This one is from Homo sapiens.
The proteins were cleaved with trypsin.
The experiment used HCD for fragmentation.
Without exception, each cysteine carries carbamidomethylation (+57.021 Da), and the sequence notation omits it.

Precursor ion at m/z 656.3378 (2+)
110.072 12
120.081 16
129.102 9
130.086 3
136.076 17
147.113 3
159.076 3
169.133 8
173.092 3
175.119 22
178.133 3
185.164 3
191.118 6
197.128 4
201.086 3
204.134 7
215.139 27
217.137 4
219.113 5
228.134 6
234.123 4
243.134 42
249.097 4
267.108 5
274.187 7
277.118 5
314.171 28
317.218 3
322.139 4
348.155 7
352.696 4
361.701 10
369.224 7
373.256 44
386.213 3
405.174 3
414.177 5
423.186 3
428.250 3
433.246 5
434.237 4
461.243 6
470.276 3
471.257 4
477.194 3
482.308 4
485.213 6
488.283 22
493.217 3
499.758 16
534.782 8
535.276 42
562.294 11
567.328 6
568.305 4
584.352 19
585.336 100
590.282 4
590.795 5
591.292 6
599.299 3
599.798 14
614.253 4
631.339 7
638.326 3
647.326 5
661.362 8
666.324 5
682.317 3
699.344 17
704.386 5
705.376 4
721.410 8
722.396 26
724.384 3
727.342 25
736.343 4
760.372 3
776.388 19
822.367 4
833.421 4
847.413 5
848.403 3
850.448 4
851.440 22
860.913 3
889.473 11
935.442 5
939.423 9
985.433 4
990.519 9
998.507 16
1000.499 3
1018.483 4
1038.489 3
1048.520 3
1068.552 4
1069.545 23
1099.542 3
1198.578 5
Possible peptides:
1. LEAFEHPN(+0.98)VVR (prob. 0.99)
Formula: C59H90N16O18
Bonds covered: 10 of 10
Taxon: Homo sapiens
Neutral mass: 1310.661 Da
Fragment assignments: {"585.336": "y5", "373.256": "y3", "535.276": "y9++", "243.134": "b2", "314.171": "b3", "215.139": "a2", "722.396": "y6", "727.342": "b6", "1069.545": "y9", "175.119": "y1", "488.283": "y4", "851.440": "y7", "699.344": "a6", "998.507": "y8", "120.081": "imm F", "499.758": "y8++", "599.798": "y10++", "110.072": "imm H", "361.701": "y6++", "939.423": "b8", "274.187": "y2", "348.155": "int. EAF", "461.243": "b4", "591.292": "y10-H2O++ 13C", "485.213": "int. AFEH", "191.118": "int. AF-CO", "433.246": "a4", "267.108": "int. EH", "414.177": "int. FEH", "219.113": "int. AF", "1198.578": "y10", "277.118": "int. FE", "590.795": "y10-H2O++", "590.282": "b5", "471.257": "y4-NH3", "249.097": "int. EH-H2O", "833.421": "y7-H2O", "568.305": "y5-NH3", "470.276": "y4-H2O", "173.092": "int. EA-CO", "1038.489": "b9", "201.086": "int. EA"}